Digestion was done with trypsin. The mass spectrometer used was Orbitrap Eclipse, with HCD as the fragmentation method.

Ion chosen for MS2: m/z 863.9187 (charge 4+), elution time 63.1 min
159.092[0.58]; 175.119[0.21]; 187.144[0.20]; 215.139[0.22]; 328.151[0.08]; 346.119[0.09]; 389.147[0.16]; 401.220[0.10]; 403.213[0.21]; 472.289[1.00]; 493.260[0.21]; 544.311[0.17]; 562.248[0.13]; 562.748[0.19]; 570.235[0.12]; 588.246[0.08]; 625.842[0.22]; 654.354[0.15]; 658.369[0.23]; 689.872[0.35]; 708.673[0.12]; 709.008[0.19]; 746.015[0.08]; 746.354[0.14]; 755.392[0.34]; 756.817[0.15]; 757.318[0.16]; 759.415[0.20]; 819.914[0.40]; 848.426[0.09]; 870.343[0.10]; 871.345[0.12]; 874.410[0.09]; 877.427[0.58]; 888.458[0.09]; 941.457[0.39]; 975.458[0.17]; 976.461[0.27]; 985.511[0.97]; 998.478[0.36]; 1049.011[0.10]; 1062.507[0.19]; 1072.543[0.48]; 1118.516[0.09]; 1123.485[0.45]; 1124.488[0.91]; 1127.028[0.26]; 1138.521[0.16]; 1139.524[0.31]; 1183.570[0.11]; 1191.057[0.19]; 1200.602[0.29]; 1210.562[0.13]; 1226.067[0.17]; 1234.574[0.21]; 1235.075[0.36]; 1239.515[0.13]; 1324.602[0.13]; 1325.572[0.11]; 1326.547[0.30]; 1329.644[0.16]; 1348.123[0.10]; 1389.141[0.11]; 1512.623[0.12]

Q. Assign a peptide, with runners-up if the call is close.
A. RGPRPQGPQIYGAMEDQNQEQSPETWPSLR
Conf.: very strong, 99%

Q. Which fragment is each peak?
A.
imm(W)	159.092
y1	175.119
internal PET	328.151
internal GAME	389.147
y4	472.289
y8²⁺	493.260
b10²⁺	544.311
b11²⁺	625.842
b12²⁺	654.354
y5	658.369
b13²⁺	689.872
b19³⁺	708.673
b19³⁺ isotope	709.008
b14²⁺	755.392
y6	759.415
b15²⁺	819.914
b16²⁺	877.427
y7	888.458
b17²⁺	941.457
y8	985.511
b18²⁺	998.478
b19²⁺	1062.507
y9	1072.543
b20-NH3²⁺	1118.516
b20²⁺	1127.028
y10-NH3	1183.570
b21²⁺	1191.057
y10	1200.602
b22-NH3²⁺	1226.067
b22²⁺	1234.574
b22²⁺ isotope	1235.075
y11	1329.644
b25-H2O²⁺	1389.141